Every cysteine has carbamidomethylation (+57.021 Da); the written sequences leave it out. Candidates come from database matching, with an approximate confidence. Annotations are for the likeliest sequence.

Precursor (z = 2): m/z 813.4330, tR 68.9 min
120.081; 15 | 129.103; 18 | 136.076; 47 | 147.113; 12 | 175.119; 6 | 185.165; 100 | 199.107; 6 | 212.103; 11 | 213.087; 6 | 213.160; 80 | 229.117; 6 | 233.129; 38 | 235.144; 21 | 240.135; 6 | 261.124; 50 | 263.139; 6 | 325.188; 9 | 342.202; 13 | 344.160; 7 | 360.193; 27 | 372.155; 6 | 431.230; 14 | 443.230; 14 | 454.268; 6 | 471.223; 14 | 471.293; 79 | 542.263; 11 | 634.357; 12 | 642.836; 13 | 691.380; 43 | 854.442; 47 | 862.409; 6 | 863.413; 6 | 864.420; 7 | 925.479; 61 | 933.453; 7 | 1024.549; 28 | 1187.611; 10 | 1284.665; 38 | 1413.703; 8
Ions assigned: [(147.113, "y1 +K"), (471.293, "y4 +PNL"), (634.357, "y5 +Y"), (691.380, "y6 +G"), (854.442, "y7 +Y"), (925.479, "y8 +A"), (1024.549, "y9 +V"), (1187.611, "y10 +Y"), (1284.665, "y11 +P"), (642.836, "y11++"), (1413.703, "y12 +E"), (213.160, "b2 +LV"), (342.202, "b3 +E"), (129.103, "y1-H2O"), (454.268, "y4-NH3"), (185.165, "a2"), (212.103, "int PN"), (229.117, "int VE"), (233.129, "int PY-CO"), (235.144, "int YV-CO"), (261.124, "int PY"), (263.139, "int YV"), (325.188, "int PNL"), (360.193, "int PYV"), (431.230, "int PYVA"), (136.076, "immonium Y")]
Likeliest peptide: LVEPYVAYGYPNLK
Probability correct: 99%
Precursor error: +0.8 ppm; Share of listed intensity explained: 87%; Source protein: 60S ribosomal protein L7 (Esi_0103_0025, D8LCF0); Position in protein: 134-147

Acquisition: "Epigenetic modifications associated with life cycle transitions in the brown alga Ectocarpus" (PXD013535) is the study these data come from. The biological material was derived from Ectocarpus siliculosus. Sample conditions: strain: Ec32; material: histones from isolated nuclei; extract: acid-extracted histones, SDS-PAGE gel band, protease digest. Cleaved with trypsin. Instrument: Q Exactive HF-X; fragmentation: HCD.